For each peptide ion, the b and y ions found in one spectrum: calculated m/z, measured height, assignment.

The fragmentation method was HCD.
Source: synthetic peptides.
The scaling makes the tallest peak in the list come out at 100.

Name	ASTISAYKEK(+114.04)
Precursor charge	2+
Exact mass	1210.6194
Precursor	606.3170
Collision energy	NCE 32
         idx          M/Z  rel_int [%]          Ion
           1       159.08            4         b(2)
           2       260.12            9         b(3)
           3       261.16            8         y(1)
           4       373.21            1         b(4)
           5       390.20           10         y(2)
           6       460.24            2         b(5)
           7       518.29           30         y(3)
           8       681.36           29         y(4)
           9       752.39           27         y(5)
          10       822.44            2         b(8)
          11       839.43          100         y(6)
          12       951.48            2         b(9)
          13       952.51           15         y(7)
          14      1053.56            4         y(8)

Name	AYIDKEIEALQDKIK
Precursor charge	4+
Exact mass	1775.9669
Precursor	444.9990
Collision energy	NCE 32
         idx          M/Z  rel_int [%]          Ion
           1       147.11           33         y(1)
           2       194.65            5       y(3)++
           3       235.11           47         b(2)
           4       252.16            2       y(4)++
           5       260.20           26         y(2)
           6       296.16            2       b(5)++
           7       316.19            7       y(5)++
           8       353.21            2      y(9)+++
           9       372.73           19       y(6)++
          10       388.29           35         y(3)
          11       408.25           15       y(7)++
          12       438.93            5     y(11)+++
          13       472.77            7       y(8)++
          14       477.27           10     y(12)+++
          15       503.32           65         y(4)
          16       514.96           14     y(13)+++
          17       529.32            9       y(9)++
          18       569.32            4     y(14)+++
          19       593.84           11      y(10)++
          20       631.38          100         y(5)
          21       657.89           27      y(11)++
          22       715.40           47      y(12)++
          23       720.36           12         b(6)
          24       744.46           46         y(6)
          25       771.94            6      y(13)++
          26       815.50           44         y(7)
          27       833.44            1         b(7)
          28       944.54           32         y(8)
          29       962.48            7         b(8)
          30      1057.63           19         y(9)
          31      1186.67           14        y(10)

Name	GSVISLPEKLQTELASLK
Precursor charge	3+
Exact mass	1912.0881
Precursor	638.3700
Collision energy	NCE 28
         idx          M/Z  rel_int [%]          Ion
           1       147.11            2         y(1)
           2       244.13           11         b(3)
           3       260.20            2         y(2)
           4       347.23            3         y(3)
           5       357.21            4         b(4)
           6       418.27            2         y(4)
           7       444.25            3         b(5)
           8       531.35            2         y(5)
           9       557.33            2         b(6)
          10       565.84            5      y(10)++
          11       630.36            2      y(11)++
          12       660.39            2         y(6)
          13       678.89          100      y(12)++
          14       735.43           20      y(13)++
          15       761.44            8         y(7)
          16       778.95           61      y(14)++
          17       835.49           31      y(15)++
          18       885.02            2      y(16)++
          19       889.50            5         y(8)
          20      1002.58            6         y(9)
          21      1130.68            2        y(10)
          22      1356.77            3        y(12)

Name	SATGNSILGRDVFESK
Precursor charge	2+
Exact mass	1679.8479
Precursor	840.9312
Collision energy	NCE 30
         idx          M/Z  rel_int [%]          Ion
           1       147.11           27         y(1)
           2       159.08           16         b(2)
           3       234.14          100         y(2)
           4       260.12            4         b(3)
           5       363.19           23         y(3)
           6       431.19            5         b(5)
           7       510.26           22         y(4)
           8       518.22            5         b(6)
           9       609.32           19         y(5)
          10       711.37           17      y(13)++
          11       724.35           11         y(6)
          12       761.90           35      y(14)++
          13       797.42            9      y(15)++
          14       880.45            5         y(7)
          15       937.47           34         y(8)
          16       957.51            5        b(10)
          17      1050.56           30         y(9)
          18      1072.54           25        b(11)
          19      1163.64           12        y(10)
          20      1171.61           25        b(12)
          21      1250.67           14        y(11)
          22      1318.68           19        b(13)
          23      1421.74           10        y(13)
          24      1447.72           44        b(14)
          25      1534.75           14        b(15)

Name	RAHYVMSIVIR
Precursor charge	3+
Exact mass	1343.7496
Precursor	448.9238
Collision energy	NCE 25
         idx          M/Z  rel_int [%]          Ion
           1       175.12            7         y(1)
           2       183.11            4       b(3)++
           3       250.68            2       y(4)++
           4       264.64           54       b(4)++
           5       288.20            7         y(2)
           6       314.17           62       b(5)++
           7       359.72            4       y(6)++
           8       365.20           53         b(3)
           9       379.69           14       b(6)++
          10       387.27           31         y(3)
          11       423.21           12       b(7)++
          12       479.75            1       b(8)++
          13       500.36           22         y(4)
          14       528.27           55         b(4)
          15       587.39           82         y(5)
          16       627.34           32         b(5)
          17       718.43          100         y(6)
          18       758.38            6         b(6)
          19       817.50           14         y(7)
          20       845.41            5         b(7)
          21       958.49            1         b(8)
          22       980.56            2         y(8)

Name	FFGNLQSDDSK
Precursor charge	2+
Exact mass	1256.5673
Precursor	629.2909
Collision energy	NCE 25
         idx          M/Z  rel_int [%]          Ion
           1       147.11            2         y(1)
           2       234.14           10         y(2)
           3       295.14           26         b(2)
           4       349.17            4         y(3)
           5       352.17            6         b(3)
           6       464.20            3         y(4)
           7       466.21            6         b(4)
           8       482.22            2       y(9)++
           9       551.23           19         y(5)
          10       555.76           17      y(10)++
          11       579.29            6         b(5)
          12       679.29           25         y(6)
          13       707.35            3         b(6)
          14       792.37           15         y(7)
          15       906.42           11         y(8)
          16       963.44          100         y(9)
          17      1024.44            3         b(9)
          18      1110.51           11        y(10)

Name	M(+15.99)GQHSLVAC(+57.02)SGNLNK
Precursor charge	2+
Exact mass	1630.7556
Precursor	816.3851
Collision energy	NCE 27
         idx          M/Z  rel_int [%]          Ion
           1       147.11           16         y(1)
           2       261.16           81         y(2)
           3       333.12           26         b(3)
           4       470.18           49         b(4)
           5       557.21           28         b(5)
           6       629.77           17      b(12)++
           7       632.34           22         y(6)
           8       650.33           52      y(12)++
           9       670.30           53         b(6)
          10       686.31           30      b(13)++
          11       743.33           17      b(14)++
          12       769.37           86         b(7)
          13       792.37           50         y(7)
          14       840.40           39         b(8)
          15       863.40          100         y(8)
          16       962.47           66         y(9)
          17      1000.43           29         b(9)
          18      1075.56           31        y(10)
          19      1162.59           73        y(11)
          20      1258.53           23        b(12)
          21      1299.65           30        y(12)
          22      1371.61           47        b(13)

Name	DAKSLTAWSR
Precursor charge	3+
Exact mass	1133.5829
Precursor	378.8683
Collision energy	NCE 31
         idx          M/Z  rel_int [%]          Ion
           1       175.12           31         y(1)
           2       187.07            6         b(2)
           3       224.62            3       y(3)++
           4       262.15           60         y(2)
           5       315.17            8         b(3)
           6       402.20           12         b(4)
           7       448.23          100         y(3)
           8       474.77            2       y(8)++
           9       515.28           16         b(5)
          10       519.27           66         y(4)
          11       616.33            6         b(6)
          12       620.32           10         y(5)
          13       687.37            1         b(7)
          14       820.43            3         y(7)

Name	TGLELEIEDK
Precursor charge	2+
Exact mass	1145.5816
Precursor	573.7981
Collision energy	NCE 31
         idx          M/Z  rel_int [%]          Ion
           1       147.11            7         y(1)
           2       159.08           35         b(2)
           3       262.14           26         y(2)
           4       272.16           29         b(3)
           5       391.18           22         y(3)
           6       401.20           16         b(4)
           7       494.76            4       y(8)++
           8       504.27           32         y(4)
           9       514.29            5         b(5)
          10       633.31           39         y(5)
          11       643.33            3         b(6)
          12       746.39           88         y(6)
          13       756.41            1         b(7)
          14       875.44          100         y(7)
          15       988.52           24         y(8)
          16      1045.54           27         y(9)

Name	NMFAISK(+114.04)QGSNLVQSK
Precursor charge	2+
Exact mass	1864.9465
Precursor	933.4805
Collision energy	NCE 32
         idx          M/Z  rel_int [%]          Ion
           1       147.11            8         y(1)
           2       234.14           24         y(2)
           3       246.09           62         b(2)
           4       362.20           36         y(3)
           5       393.16          100         b(3)
           6       461.27           25         y(4)
           7       464.20           63         b(4)
           8       574.36            7         y(5)
           9       577.28           11         b(5)
          10       645.34           12      y(11)++
          11       688.40            7         y(6)
          12       775.43           12         y(7)
          13       832.45           57         y(8)
          14       876.46            7      y(15)++
          15       960.51           33         y(9)
          16      1202.65           28        y(10)
          17      1289.68           91        y(11)
          18      1402.76           31        y(12)
          19      1473.80           27        y(13)
          20      1504.76            8        b(13)